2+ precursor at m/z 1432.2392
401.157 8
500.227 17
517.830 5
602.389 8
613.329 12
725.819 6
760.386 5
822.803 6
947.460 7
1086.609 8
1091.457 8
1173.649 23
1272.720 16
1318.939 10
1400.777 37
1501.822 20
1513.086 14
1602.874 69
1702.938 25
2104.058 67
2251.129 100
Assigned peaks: 602.39 is y6 | 1086.61 is y10 | 1173.65 is y11 +S | 1272.72 is y12 +V | 1400.78 is y14 +GA | 1501.82 is y15 +T | 1602.87 is y16 +T | 2104.06 is y21 | 2251.13 is y22 +F | 500.23 is b5 | 613.33 is b6 +I | 760.39 is b7 +F
Peptide candidates:
- AAEEVIFGESEVTTGAVSDLQQITGLAK (high, 90%)
PTMs: none
Mass error: +4.9 ppm
Intensity explained: 81%
Bond coverage: 10 of 27
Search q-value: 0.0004

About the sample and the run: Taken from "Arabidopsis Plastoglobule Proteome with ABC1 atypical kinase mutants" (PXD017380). Sample origin: Arabidopsis thaliana. Experimental condition: strain: Col-0; time: 2.5 weeks growth; medium: soil, 16 hour photoperiod. The enzyme used for digestion was trypsin. The instrument used was Q Exactive.